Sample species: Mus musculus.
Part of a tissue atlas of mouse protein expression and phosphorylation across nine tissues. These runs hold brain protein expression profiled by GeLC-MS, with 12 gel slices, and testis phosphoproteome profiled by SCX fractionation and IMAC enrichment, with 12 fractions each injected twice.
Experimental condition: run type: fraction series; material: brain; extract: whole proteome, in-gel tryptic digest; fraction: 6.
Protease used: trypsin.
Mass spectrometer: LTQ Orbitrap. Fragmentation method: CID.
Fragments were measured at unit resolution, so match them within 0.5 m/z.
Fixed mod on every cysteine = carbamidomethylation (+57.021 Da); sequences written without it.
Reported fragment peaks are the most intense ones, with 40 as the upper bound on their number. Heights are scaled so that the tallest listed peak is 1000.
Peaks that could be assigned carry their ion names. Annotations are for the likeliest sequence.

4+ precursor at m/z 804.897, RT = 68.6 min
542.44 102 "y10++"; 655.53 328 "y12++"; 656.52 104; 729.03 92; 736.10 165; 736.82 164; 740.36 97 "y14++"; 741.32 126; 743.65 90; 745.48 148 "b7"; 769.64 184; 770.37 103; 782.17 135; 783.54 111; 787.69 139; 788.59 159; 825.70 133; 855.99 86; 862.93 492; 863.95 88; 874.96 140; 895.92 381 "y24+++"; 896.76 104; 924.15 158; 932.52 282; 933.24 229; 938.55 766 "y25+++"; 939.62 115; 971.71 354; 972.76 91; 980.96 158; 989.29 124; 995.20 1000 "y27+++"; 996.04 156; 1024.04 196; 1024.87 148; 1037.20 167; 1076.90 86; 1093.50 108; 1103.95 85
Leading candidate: FSAVQVLEHPWVNDDGLPEN[Deamidated]EHQLSVAGK
Chance of being right: 0.35
Lower-ranked matches: FSAVQVLEHPWVNDDGLPENEHQ[Deamidated]LSVAGK - 0.15; something unlisted - 0.50
Neutral mass: 3215.559 Da